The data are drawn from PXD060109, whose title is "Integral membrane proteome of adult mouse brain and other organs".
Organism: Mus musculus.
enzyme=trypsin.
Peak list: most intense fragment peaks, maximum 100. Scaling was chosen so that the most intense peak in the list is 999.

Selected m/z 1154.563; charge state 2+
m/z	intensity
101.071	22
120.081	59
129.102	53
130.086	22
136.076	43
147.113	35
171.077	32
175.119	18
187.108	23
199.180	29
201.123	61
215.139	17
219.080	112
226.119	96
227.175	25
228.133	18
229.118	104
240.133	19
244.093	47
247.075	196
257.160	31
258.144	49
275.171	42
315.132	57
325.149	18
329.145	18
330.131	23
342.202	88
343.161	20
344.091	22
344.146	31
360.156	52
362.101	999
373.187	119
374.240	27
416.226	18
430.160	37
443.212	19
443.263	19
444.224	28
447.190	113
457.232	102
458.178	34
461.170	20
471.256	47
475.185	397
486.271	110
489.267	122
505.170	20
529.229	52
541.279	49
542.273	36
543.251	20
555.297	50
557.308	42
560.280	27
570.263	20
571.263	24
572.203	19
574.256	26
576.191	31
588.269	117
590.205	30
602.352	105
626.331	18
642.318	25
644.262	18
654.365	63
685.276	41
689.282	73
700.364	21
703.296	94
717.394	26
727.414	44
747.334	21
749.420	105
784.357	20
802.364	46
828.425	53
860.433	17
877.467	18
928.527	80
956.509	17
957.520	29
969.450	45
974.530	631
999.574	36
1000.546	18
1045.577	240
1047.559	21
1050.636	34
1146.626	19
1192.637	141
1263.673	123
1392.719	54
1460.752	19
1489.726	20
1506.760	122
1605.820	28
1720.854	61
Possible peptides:
1. DMDLIDVNEAFAPQFLS[+27.9949]VQK, strong
PTMs: formylation on S17
Molecular formula: C103H158N24O34S
Bonds covered: 17 of 19
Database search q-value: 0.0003
Taxon: Mus musculus
Residues the ladder does not order: D1-M2, P13-Q14
Explained peaks: 147.113 is y1 +K; 275.171 is y2 +Q; 374.240 is y3 +V; 489.267 is y4 +S[+27.9949]; 602.352 is y5 +L; 749.420 is y6 +F; 974.530 is y8 +PQ; 1045.577 is y9 +A; 1192.637 is y10 +F; 1263.673 is y11 +A; 1392.719 is y12 +E; 1506.760 is y13 +N; 1605.820 is y14 +V; 1720.854 is y15 +D; 247.075 is b2 +DM; 362.101 is b3 +D; 475.185 is b4 +L; 588.269 is b5 +I; 703.296 is b6 +D; 802.364 is b7 +V; 129.102 is y1-H2O; 130.086 is y1-NH3; 257.160 is y2-H2O; 258.144 is y2-NH3; 471.256 is y4-H2O; 1489.726 is y13-NH3; 344.091 is b3-H2O; 570.263 is b5-H2O; 784.357 is b7-H2O; 219.080 is a2; 447.190 is a4; 199.180 is internal LI-CO; 201.123 is internal DL-CO; 226.119 is internal PQ; 227.175 is internal LI; 228.133 is internal VQ; 229.118 is internal DL; 244.093 is internal NE; 315.132 is internal NEA; 325.149 is internal VNE-H2O; 329.145 is internal DVN; 342.202 is internal DLI; 343.161 is internal VNE; 360.156 is internal MDL; 373.187 is internal PQF; 444.224 is internal FAPQ; 457.232 is internal DLID; 486.271 is internal PQFL; 700.364 is internal PQFLS[+27.9949]V; 101.071 is imm Q; 120.081 is imm F